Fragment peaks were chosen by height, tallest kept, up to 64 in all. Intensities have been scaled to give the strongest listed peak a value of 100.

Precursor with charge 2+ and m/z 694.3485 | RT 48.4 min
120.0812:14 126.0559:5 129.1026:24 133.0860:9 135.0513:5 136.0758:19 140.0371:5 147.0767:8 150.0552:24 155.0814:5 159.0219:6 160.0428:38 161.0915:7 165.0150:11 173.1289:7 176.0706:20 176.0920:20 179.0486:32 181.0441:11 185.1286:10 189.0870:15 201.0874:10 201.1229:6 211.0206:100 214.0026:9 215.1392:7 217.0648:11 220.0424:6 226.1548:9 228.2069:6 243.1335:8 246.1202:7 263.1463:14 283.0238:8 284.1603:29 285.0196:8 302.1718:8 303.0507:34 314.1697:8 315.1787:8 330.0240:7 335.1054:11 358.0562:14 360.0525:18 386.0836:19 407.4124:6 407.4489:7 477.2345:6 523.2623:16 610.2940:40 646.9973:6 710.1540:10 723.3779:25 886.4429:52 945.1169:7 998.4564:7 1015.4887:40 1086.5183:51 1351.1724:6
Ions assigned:
| m/z | ion |
|---|---|
| 523.2623 | y(4) |
| 610.2940 | y(5) |
| 723.3779 | y(6) |
| 886.4429 | y(7) |
| 1015.4887 | y(8) |
| 1086.5183 | y(9) |
| 189.0870 | b(2) |
| 302.1718 | b(3) |
| 998.4564 | y(8)-NH3 |
| 284.1603 | b(3)-H2O |
| 161.0915 | a(2) |
| 314.1697 | internal IAE |
| 477.2345 | internal IAEY |
| 136.0758 | Imm-Y |
Call: STIAEYISGYQR
Match probability: 0.99
PTMs: none
Calculated monoisotopic mass: 1386.6779 Da
Error: +3.2 ppm
Cleavages seen: 7 of 11
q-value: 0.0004
Species: Homo sapiens
Peptide ends: one end was not made by the enzyme
Residues whose order the peaks leave open: S1-T2, G9-R12

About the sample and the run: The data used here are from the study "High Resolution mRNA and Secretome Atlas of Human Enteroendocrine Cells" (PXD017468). The sample is from Homo sapiens. Recorded for this sample: material: organoid conditioned medium; treatment: forskolin; dose: 10 µM; time: 24 h secretion after 5 days differentiation; extract: 10 kDa filtrate, endogenous peptides. Protease used: trypsin. The instrument was Q Exactive HF, and the fragmentation method was HCD.